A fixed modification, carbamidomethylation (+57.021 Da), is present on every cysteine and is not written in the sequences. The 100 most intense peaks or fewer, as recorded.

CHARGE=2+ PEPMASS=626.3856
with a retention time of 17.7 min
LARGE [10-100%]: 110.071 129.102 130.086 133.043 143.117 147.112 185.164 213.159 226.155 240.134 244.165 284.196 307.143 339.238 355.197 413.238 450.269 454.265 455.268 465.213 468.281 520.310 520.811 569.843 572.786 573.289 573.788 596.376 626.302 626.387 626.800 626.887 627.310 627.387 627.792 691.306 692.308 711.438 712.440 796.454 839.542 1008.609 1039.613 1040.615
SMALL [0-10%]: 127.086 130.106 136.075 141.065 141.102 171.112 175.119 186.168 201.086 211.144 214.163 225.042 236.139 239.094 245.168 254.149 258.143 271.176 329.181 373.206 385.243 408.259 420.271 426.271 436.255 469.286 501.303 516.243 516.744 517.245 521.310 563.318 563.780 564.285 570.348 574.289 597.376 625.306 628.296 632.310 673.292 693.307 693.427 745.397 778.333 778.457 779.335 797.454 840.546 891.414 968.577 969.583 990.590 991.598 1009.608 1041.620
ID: LVAEKPLKEPK (99%)
Chemical formula: C58H102N14O16
Calculated mass: 1250.7598 Da
Explained intensity: 65%
Cleavages seen: 9 of 10
Protein match: Glycine--tRNA ligase (GARS1, P41250)
Location: 480-490
Taxon: Homo sapiens
Matched peaks:
129.102,y1-H2O
130.086,y1-NH3
130.106,y1-H2O 13C
143.117,int. VA-CO
147.112,y1
171.112,int. VA
185.164,a2
186.168,a2 13C
201.086,int. AE
211.144,int. PL
213.159,b2
214.163,b2 13C
226.155,y2-H2O
240.134,int. EK-H2O
244.165,y2
245.168,y2 13C
258.143,int. EK
284.196,b3
329.181,int. AEK
339.238,int. KPL
355.197,y3-H2O
373.206,y3
385.243,a4
413.238,b4
420.271,y7^2
468.281,int. EKPL
469.286,int. EKPL 13C
501.303,y4
520.310,y9^2
520.811,y9^2 13C
521.310,y9^2 13C2
569.843,y10^2
570.348,y10^2 13C
596.376,y5-H2O
597.376,y5-H2O 13C
626.387,parent^2
626.887,parent^2 13C
627.387,parent^2 13C2
693.427,y6-H2O
711.438,y6
712.440,y6 13C
968.577,y8
969.583,y8 13C
990.590,b9-H2O
991.598,b9-H2O 13C
1008.609,b9
1009.608,b9 13C
1039.613,y9
1040.615,y9 13C
1041.620,y9 13C2

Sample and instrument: The sample was sourced from Homo sapiens. The sample: run type: fraction series; strain: MHCC97H; material: cells; health: hepatocellular carcinoma; method: Q Exactive, data-dependent LC-MS/MS. Spectra were acquired by HCD fragmentation.